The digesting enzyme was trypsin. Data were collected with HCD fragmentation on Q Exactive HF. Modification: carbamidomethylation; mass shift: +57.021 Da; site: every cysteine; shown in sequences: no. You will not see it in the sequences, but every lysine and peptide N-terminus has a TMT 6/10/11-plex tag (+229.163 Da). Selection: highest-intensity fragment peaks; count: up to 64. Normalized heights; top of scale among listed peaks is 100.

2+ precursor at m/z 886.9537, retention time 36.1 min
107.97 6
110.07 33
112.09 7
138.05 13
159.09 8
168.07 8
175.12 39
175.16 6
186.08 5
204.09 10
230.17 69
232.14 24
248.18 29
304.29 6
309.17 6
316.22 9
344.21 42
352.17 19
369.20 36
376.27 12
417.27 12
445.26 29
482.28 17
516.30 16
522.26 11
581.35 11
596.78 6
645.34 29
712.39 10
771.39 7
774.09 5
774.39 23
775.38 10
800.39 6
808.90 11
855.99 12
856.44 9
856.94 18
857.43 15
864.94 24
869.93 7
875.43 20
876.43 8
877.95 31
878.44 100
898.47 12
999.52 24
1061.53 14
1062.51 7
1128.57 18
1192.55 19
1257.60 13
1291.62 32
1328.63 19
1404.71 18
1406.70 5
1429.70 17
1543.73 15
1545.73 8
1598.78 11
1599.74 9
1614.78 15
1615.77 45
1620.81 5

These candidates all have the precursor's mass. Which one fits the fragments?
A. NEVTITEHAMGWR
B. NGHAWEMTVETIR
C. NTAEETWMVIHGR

NTAEETWMVIHGR, listed as C.

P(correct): 0.99
Peak identities:
* 175.12 = y1+
* 232.14 = y2+
* 369.20 = y3+
* 482.28 = y4+
* 581.35 = y5+
* 712.39 = y6+
* 898.47 = y7+
* 999.52 = y8+
* 1128.57 = y9+
* 1257.60 = y10+
* 1328.63 = y11+
* 1429.70 = y12+
* 344.21 = b1+
* 445.26 = b2+
* 516.30 = b3+
* 645.34 = b4+
* 774.39 = b5+
* 875.43 = b6+
* 1061.53 = b7+
* 1192.55 = b8+
* 1291.62 = b9+
* 1404.71 = b10+
* 771.39 = b11++
* 1598.78 = b12+
* 352.17 = y3-NH3+
* 857.43 = b6-H2O+
* 316.22 = a1+
* 417.27 = a2+
* 877.95 = p-H2O++
* 878.44 = p-NH3++
* 110.07 = H immonium
* 112.09 = R-NH3 immonium
* 159.09 = W immonium
* 230.17 = tag ion